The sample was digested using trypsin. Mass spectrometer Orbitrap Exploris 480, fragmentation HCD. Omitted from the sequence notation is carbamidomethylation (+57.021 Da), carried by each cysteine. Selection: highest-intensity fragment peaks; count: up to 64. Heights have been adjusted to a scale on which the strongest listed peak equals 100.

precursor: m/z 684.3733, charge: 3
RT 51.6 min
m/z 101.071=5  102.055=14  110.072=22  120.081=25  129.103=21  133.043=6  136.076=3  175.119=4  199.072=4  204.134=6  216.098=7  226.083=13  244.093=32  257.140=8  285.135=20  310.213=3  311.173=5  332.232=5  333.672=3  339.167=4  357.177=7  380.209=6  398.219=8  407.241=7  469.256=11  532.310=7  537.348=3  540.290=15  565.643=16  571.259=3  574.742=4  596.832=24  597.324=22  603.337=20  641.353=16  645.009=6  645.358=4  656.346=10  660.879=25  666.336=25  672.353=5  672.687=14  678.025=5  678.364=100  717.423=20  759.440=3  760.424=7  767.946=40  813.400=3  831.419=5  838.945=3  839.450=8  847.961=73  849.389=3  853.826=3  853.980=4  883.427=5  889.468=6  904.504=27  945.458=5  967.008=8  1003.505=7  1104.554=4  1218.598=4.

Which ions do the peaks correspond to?
175.12 [y1 +R]; 407.24 [y7^2+]; 540.29 [y9^2+ +HE]; 596.83 [y10^2+ +L]; 660.88 [y11^2+ +K]; 717.42 [y12^2+ +L]; 767.95 [y13^2+ +T]; 847.96 [y14^2+ +C]; 565.64 [y14^3+]; 904.50 [y15^2+ +I]; 603.34 [y15^3+]; 641.35 [y16^3+ +N]; 244.09 [b2 +EN]; 357.18 [b3 +I]; 759.44 [y13-NH3^2+]; 839.45 [y14-NH3^2+]; 226.08 [b2-H2O]; 339.17 [b3-H2O]; 102.06 [a1]; 216.10 [a2]; 678.36 [parent-H2O^3+]; 110.07 [immonium H]; 133.04 [immonium C(cam)]

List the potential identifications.
ENICTLKLHENIARPSR (fairly high)